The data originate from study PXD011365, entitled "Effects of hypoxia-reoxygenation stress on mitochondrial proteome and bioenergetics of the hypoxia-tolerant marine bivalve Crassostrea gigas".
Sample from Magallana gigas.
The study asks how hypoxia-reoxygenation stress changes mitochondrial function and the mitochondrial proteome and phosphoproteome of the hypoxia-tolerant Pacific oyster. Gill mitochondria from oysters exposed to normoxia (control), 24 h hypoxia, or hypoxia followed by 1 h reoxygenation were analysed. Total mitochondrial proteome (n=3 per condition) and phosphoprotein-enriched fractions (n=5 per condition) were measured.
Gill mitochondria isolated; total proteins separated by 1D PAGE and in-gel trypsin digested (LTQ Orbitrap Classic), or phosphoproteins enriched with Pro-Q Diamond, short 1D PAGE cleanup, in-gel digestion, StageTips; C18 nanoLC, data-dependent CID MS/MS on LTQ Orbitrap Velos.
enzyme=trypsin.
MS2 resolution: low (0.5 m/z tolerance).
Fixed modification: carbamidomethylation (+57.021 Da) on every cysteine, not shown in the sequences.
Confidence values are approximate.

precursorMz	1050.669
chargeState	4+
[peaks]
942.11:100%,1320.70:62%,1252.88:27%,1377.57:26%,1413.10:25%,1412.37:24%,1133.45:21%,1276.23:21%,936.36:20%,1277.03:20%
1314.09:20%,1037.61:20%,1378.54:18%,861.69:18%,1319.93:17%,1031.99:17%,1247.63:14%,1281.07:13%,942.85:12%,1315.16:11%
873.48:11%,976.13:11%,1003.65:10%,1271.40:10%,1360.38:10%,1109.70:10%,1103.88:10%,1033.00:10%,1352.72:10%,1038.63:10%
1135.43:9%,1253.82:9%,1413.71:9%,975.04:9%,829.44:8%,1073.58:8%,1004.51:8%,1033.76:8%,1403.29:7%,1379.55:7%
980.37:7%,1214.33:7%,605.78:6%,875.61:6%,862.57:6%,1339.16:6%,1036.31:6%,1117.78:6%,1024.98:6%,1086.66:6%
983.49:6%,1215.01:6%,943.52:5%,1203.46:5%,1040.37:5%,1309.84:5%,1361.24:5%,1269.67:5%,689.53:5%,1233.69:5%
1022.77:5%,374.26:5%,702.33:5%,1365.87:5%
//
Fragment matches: 702.33 [y6], 873.48 [y8 +GN], 1073.58 [y10 +AE], 605.78 [y11^2 +H], 861.69 [y16^2], 983.49 [y18^2 +ED], 1412.37 [y26^2], 942.11 [y26^3], 1214.33 [y33^3], 1252.88 [y34^3 +D], 374.26 [b3 +NQM], 1377.57 [b12], 1276.23 [y35^3 or y23^2], 1319.93 [y24^2 or y36^3], 1378.54 [b12 M+1]
Shortlist:
1. NQMADEDSKENDPSSSNQQEEDHGSTEHAEGNPEDVDK: very likely
Mods: none; Chemical formula: C163H247N51O78S; Bonds covered: 10 of 37; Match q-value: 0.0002; Order not fixed by the main ion series: N1-M3, E6-D12, P13-E20, E21-D22, H23-E27, A29-E30, G31-N32, P33-K38